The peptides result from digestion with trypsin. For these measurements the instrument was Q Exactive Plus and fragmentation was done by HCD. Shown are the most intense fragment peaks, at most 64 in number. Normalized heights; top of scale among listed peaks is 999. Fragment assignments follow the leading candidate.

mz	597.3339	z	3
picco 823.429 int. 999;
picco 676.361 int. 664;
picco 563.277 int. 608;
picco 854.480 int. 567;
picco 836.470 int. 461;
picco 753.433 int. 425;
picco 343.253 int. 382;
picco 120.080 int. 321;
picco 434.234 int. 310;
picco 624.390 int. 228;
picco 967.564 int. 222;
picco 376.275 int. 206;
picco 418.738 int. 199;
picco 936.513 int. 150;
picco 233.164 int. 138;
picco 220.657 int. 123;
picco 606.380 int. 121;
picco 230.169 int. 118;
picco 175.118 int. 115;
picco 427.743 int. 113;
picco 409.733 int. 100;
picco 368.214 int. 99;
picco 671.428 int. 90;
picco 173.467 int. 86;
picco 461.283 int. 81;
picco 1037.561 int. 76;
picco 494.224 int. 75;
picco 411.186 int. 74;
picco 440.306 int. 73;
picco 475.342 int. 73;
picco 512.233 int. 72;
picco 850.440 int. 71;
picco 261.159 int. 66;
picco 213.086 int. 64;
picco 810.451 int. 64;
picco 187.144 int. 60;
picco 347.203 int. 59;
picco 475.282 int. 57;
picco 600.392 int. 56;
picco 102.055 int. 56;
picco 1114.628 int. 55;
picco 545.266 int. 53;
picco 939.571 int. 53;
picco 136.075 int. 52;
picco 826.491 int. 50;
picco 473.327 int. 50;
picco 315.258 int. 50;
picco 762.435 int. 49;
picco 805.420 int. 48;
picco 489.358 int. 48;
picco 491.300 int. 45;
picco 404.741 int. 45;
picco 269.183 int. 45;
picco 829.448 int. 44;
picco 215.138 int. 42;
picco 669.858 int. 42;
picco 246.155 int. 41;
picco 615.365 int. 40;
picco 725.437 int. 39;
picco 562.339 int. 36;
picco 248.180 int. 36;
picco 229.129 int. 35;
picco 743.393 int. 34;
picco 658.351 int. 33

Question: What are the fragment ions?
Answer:
mz,ion
175.118,y1 +R
246.155,y2 +A
347.203,y3 +T
434.234,y4 +S
563.277,y5 +E
676.361,y6 +L
823.429,y7 +F
936.513,y8 +L
1037.561,y9 +T
343.253,b1 +(+229.16)-L
440.306,b2 +P
624.390,b4 +PS
753.433,b5 +E
854.480,b6 +T
967.564,b7 +L
1114.628,b8 +F
229.129,y2-NH3
545.266,y5-H2O
658.351,y6-H2O
805.420,y7-H2O
606.380,b4-H2O
836.470,b6-H2O
315.258,a1
725.437,a5
939.571,a7
187.144,TL-CO internal
215.138,TL internal
233.164,LF-CO internal
261.159,LF internal
411.186,PPSE internal
512.233,PPSET internal
102.055,E immonium
120.080,F immonium
230.169,cleaved tag

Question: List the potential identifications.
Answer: (+229.16)-LPPSETLFLESTAR
Assignment confidence: 99%

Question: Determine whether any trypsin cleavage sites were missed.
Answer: Zero.

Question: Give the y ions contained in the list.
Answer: y1, y2, y3, y4, y5, y6, y7, y8 and y9.

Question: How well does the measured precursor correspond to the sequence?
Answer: Calculation gives m/z 597.3348, hence an error of -1.4 ppm.

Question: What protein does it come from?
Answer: GTP-binding protein (CTHT_0024310, G0S5C4, Chaetomium thermophilum), residues 84 to 97.